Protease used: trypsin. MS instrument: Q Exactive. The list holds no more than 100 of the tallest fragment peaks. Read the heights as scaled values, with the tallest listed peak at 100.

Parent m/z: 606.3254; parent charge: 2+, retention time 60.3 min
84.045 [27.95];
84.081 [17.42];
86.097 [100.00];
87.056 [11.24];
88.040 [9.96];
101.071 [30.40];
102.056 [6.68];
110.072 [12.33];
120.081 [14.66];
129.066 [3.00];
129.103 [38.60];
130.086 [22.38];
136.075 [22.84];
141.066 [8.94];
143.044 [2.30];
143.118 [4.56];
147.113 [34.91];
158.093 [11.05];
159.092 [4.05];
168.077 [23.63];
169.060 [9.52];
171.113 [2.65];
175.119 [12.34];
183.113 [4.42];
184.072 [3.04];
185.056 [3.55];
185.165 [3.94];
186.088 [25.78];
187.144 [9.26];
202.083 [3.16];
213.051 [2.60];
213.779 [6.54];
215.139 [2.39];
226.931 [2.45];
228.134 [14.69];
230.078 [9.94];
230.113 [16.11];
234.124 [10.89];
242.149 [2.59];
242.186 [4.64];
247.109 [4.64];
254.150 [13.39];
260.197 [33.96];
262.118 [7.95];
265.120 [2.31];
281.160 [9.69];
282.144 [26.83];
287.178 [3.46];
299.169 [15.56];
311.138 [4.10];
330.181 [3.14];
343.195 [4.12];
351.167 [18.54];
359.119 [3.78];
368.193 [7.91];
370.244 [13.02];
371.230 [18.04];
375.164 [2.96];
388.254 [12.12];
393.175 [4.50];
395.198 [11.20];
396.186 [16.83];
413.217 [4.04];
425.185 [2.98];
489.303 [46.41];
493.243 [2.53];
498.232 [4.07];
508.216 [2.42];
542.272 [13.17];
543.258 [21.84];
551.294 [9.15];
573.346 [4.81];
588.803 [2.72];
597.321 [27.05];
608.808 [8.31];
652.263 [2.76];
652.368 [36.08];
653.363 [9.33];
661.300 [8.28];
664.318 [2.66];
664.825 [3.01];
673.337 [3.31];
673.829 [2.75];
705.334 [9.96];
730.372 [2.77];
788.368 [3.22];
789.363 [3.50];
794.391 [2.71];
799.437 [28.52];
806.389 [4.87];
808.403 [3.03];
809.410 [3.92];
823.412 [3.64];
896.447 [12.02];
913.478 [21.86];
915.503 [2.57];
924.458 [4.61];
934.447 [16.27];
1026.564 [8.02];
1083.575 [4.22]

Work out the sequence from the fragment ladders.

The precursor has m/z 606.3254 and charge 2+, which gives a neutral mass of 1210.636 Da.

Take water plus a proton (19.018) as the start and read the y series from the C-terminus:
y1 147.113: +128.095 = K
y2 260.197: +113.084 = L/I
y3 388.254: +128.057 = Q
y4 489.303: +101.049 = T
y5 652.368: +163.065 = Y
y6 799.437: +147.069 = F
y7 913.478: +114.041 = N
y8 1026.564: +113.086 = L/I
y9 1083.575: +57.011 = G
Remainder from the last y ion to MH+: 128.07 = Q

b series from the N-terminal end, starting value H+ (1.007):
b2 186.088: +185.081 = possibly A + N, or G + Q (order not shown)
b3 299.169: +113.081 = L/I
b4 413.217: +114.048 = N

This spectrum was matched to QGLNFYTQLK, which has a computed mass of 1210.635 Da. The steps do not tell L from I, so the letters chosen there are not shown by the ladders.

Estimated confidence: high, 99%
Fragment ions: 84.045 imm. Q-NH3 | 84.081 imm. K-NH3 | 86.097 imm. L/I | 87.056 imm. N | 101.071 a_1 | 120.081 imm. F | 129.103 y_1-H2O | 130.086 y_1-NH3 | 136.075 imm. Y | 143.118 int(GL-CO) | 147.113 y_1 | 158.093 a_2 | 168.077 b_2-H2O | 169.060 b_2-NH3 | 171.113 int(GL) | 186.088 b_2 | 228.134 int(LN) | 230.113 int(TQ) | 234.124 int(NF-CO) | 242.149 int(QL) | 242.186 y_2-H2O | 247.109 int(YT-H2O) | 260.197 y_2 | 262.118 int(NF) | 265.120 int(YT) | 281.160 b_3-H2O | 282.144 b_3-NH3 | 299.169 b_3 | 311.138 int(FY) | 370.244 y_3-H2O | 371.230 y_3-NH3 | 375.164 int(YTQ-H2O) | 388.254 y_3 | 393.175 int(YTQ) | 396.186 b_4-NH3 | 413.217 b_4 | 425.185 int(NFY) | 489.303 y_4 | 542.272 b_5-H2O | 543.258 b_5-NH3 | 597.321 precursor-H2O++ | 652.368 y_5 | 705.334 b_6-H2O | 799.437 y_6 | 806.389 b_7-H2O | 896.447 y_7-NH3 | 913.478 y_7 | 934.447 b_8-H2O | 1026.564 y_8 | 1083.575 y_9